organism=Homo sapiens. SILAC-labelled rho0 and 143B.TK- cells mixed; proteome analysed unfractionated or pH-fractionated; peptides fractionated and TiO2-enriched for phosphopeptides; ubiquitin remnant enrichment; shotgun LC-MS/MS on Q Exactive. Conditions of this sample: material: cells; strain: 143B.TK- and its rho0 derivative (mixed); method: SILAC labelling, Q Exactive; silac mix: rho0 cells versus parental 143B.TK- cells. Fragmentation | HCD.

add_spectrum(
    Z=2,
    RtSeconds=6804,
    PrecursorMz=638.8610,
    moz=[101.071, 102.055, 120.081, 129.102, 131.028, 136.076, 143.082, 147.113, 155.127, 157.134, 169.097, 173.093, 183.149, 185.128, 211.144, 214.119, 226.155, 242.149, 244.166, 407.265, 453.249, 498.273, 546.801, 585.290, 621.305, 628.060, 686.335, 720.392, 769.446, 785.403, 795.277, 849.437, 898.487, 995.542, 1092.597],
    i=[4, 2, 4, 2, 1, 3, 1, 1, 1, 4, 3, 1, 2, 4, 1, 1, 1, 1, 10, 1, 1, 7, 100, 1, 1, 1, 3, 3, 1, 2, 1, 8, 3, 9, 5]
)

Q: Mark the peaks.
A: 546.80 = y(10)++; 244.17 = y(2); 995.54 = y(9); 498.27 = y(9)++; 1092.60 = y(10); 185.13 = b(2); 157.13 = a(2); 898.49 = y(8); 169.10 = int(AP); 686.34 = y(6); 129.10 = y(1)-H2O; 785.40 = y(7); 183.15 = int(PL-CO); 102.06 = immonium E; 407.27 = int(PPLV); 211.14 = int(PL); 147.11 = y(1); 226.16 = y(2)-H2O; 585.29 = y(5)

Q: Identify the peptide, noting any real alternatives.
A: IAPPLVTPDEPK
Assignment confidence: firm

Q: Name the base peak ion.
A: The m/z 546.801 peak is y(10)++, meaning the last 10 residues (PPLVTPDEPK), charge 2+.

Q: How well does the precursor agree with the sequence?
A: With a calculated m/z of 638.8610, the error comes to 0.0 ppm.

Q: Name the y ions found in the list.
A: y1, y2, y5, y6, y7, y8, y9 and y10.